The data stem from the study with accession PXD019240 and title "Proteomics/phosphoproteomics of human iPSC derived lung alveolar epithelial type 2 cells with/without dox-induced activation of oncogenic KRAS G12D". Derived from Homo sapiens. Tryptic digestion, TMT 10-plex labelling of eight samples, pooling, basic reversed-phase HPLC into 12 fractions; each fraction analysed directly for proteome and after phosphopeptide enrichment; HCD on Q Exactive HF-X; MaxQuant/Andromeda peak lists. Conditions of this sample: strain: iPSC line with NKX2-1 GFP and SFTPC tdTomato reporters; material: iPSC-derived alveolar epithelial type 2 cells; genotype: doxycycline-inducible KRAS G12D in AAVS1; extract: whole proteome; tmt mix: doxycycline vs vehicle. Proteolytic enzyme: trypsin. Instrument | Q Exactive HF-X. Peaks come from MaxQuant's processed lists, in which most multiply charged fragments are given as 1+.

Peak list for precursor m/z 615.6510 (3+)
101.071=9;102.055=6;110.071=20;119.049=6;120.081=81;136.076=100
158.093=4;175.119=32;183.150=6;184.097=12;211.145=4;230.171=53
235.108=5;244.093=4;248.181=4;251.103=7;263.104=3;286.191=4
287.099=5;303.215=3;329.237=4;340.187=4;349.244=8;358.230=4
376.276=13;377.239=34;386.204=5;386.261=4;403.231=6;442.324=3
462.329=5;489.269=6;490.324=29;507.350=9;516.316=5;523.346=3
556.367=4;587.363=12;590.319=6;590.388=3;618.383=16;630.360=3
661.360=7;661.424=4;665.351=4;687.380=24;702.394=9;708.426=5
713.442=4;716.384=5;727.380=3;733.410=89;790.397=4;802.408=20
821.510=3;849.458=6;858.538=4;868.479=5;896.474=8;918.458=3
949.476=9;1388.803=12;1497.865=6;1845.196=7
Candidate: (tmt)-FLQDYFDGNLK(succ)R (90%)
Modified residues: a TMT 6/10/11-plex tag on the N-terminus and succinylation on K11
Mass error: +0.2 ppm
Intensity explained: 72%
Taxon: Homo sapiens
Precursor neutral mass: 1843.931 Da
Annotation: 175.119 y1 | 403.231 y2 | 516.316 y3 | 630.360 y4 | 687.380 y5 | 802.408 y6 | 949.476 y7 | 377.239 b1 | 490.324 b2 | 618.383 b3 | 733.410 b4 | 896.474 b5 | 158.093 y1-NH3 | 386.204 y2-NH3 | 716.384 b4-NH3 | 349.244 a1 | 462.329 a2 | 590.388 a3 | 868.479 a5 | 235.108 internal FD-CO | 244.093 internal QD | 263.104 internal FD | 287.099 internal DGN | 101.071 immonium Q | 120.081 immonium F | 136.076 immonium Y | 230.171 tag ion